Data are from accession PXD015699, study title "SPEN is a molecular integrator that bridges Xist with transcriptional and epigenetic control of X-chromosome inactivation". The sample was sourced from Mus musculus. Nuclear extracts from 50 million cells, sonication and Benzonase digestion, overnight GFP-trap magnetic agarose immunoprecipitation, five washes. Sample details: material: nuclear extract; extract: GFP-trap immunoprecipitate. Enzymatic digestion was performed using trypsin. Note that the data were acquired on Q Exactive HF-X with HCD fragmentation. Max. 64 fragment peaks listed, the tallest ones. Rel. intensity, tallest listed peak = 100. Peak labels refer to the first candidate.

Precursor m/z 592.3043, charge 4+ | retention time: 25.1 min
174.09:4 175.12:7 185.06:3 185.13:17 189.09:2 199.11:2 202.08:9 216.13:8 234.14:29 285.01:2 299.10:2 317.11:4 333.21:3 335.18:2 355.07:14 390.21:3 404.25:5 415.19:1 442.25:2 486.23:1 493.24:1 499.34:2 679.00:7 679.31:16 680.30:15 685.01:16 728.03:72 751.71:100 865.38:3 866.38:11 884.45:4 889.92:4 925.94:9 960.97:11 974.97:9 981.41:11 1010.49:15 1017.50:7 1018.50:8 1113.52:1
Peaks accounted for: b2+ at 185.13; y2-H2O+ at 216.13; y2+ at 234.14; y3+ at 333.21; y4+ at 404.25; internal-EER at 415.19; y8++ at 442.25; internal-AEER at 486.23; y18+++ at 685.01; y19+++ at 728.03; y20+++ at 751.71; y16++ at 884.45; b18++ at 1017.50; y18-NH3++ at 1018.50
Proposed sequence: LAEERPEKGSEQERPPEAVSK
Est. probability: 0.90
Modifications: none | Elemental formula: C99H164N30O37 | Calculated monoisotopic mass: 2365.1874 Da | Precursor mass error: +0.3 ppm | Taxon: Mus musculus | Precursor neutral mass: 2365.188 Da